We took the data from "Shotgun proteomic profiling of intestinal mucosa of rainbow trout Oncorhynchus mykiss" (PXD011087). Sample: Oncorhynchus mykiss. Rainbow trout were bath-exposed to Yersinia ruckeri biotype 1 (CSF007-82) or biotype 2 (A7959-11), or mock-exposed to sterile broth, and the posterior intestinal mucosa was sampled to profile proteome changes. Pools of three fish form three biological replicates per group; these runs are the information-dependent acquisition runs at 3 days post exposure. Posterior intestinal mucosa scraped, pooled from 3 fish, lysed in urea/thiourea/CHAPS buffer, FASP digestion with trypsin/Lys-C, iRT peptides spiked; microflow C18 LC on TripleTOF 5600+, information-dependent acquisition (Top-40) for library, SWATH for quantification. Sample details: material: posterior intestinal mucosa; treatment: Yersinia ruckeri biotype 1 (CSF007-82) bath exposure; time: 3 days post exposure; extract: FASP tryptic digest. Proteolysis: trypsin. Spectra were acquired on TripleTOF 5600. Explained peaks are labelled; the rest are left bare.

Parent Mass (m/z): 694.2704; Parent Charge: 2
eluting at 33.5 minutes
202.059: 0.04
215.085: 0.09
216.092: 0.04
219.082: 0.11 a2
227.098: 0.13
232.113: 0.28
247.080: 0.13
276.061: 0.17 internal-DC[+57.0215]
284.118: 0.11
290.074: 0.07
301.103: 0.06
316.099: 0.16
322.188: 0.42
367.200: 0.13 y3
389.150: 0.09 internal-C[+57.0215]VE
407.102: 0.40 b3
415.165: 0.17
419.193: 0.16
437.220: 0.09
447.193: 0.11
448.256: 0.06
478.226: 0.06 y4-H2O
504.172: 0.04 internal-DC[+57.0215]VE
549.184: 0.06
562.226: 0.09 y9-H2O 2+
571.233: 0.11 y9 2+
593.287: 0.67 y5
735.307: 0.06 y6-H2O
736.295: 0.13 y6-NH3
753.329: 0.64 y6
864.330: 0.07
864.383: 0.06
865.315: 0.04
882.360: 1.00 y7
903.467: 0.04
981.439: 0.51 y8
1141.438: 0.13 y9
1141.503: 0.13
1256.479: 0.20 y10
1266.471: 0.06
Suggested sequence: MDC[+57.0215]VEC[+57.0215]PEGYK (confidence 99%)
Monoisotopic mass: 1386.5254 Da
Bonds covered: 7 of 10
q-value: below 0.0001
Protein match: Filamin A (flna, A0A8C7P4Z3)
Taxon: Oncorhynchus mykiss
Measured neutral mass: 1386.526 Da
Order not shown by the fragments: P7-E8, G9-K11